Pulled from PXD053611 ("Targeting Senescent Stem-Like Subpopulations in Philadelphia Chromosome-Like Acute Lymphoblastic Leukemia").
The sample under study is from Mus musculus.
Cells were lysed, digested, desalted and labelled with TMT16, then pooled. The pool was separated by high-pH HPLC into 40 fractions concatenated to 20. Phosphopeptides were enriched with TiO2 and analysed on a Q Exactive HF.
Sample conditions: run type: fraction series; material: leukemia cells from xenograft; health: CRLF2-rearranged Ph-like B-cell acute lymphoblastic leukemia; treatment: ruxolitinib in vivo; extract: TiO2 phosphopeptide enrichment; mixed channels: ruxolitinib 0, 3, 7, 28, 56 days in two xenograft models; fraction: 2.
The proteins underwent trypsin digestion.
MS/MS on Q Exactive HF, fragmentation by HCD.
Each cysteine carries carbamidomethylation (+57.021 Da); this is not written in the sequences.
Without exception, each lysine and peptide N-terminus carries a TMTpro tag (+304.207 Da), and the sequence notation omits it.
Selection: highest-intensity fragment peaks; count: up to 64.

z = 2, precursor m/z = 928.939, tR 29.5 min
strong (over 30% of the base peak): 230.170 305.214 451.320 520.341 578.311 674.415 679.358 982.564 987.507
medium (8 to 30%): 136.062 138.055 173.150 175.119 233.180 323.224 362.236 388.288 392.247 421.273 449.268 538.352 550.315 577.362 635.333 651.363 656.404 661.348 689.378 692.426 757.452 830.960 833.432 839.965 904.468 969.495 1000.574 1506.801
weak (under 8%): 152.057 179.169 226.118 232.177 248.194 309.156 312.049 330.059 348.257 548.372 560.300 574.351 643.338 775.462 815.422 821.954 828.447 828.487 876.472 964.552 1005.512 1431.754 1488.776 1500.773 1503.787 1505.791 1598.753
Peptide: GSETPGAT(+79.97)PGS(+79.97)K
Match probability: 98%
Lower-ranked matches: n/a
Chemical formula: C60[13C]14H125N15[15N]4O31P2
Bond coverage: 7 of 11
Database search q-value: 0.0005
Observed mass: 1855.863 Da
Annotation: internal PGA at 226.118, cleaved tag at 305.214, b1 at 362.236, a2 at 421.273, b2 at 449.268, y1 at 451.320, y2-H3PO4 at 520.341, a3 at 550.315, b3-H2O at 560.300, y3-H3PO4 at 577.362, b3 at 578.311, a4 at 651.363, b4-H2O at 661.348, y4-H3PO4 at 674.415, b4 at 679.358, b6-H2O at 815.422, b6 at 833.432, a7 at 876.472, b7 at 904.468, b8-H3PO4 at 987.507